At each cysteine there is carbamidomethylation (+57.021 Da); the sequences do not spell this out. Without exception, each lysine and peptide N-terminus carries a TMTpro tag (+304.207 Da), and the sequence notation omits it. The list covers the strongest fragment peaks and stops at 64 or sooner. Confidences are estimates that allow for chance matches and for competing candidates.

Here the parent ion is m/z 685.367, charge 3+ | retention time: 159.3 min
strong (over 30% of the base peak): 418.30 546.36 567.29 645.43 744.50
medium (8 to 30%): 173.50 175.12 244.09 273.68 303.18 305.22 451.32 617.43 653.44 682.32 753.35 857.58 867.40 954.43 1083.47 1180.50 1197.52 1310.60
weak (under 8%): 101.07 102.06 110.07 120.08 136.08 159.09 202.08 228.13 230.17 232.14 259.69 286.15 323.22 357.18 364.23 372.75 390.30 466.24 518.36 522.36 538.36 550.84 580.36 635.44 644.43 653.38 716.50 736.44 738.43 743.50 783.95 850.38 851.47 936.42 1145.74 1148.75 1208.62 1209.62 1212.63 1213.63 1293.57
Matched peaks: [(175.12, "y1"), (232.14, "y2"), (303.18, "y3"), (466.24, "y4"), (567.29, "y5"), (682.32, "y6"), (753.35, "y7"), (867.40, "y8"), (954.43, "y9"), (1083.47, "y10"), (1197.52, "y11"), (1310.60, "y12"), (418.30, "b1"), (546.36, "b2"), (645.43, "b3"), (744.50, "b4"), (857.58, "b5"), (286.15, "y3-NH3"), (850.38, "y8-NH3"), (936.42, "y9-H2O"), (1180.50, "y11-NH3"), (1293.57, "y12-NH3"), (390.30, "a1"), (518.36, "a2"), (617.43, "a3"), (716.50, "a4"), (202.08, "int. SN"), (228.13, "int. QV"), (244.09, "int. NE"), (357.18, "int. LNE"), (101.07, "immonium Q"), (102.06, "immonium E"), (136.08, "immonium Y"), (305.22, "whole tag")]
Assignment: LQVVLNESNADTYAGR
Posterior probability: 99%
PTMs: only the fixed ones | Formula: C82[13C]7H145N23[15N]2O30 | From protein: Structural maintenance of chromosomes flexible hinge domain-containing protein 1 (Smchd1, Q6P5D8) | Protein positions: 792-807

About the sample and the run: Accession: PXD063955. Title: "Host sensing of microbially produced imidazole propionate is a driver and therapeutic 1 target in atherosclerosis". Sample origin: Mus musculus. Digested with trypsin. Setup: Orbitrap Fusion, HCD.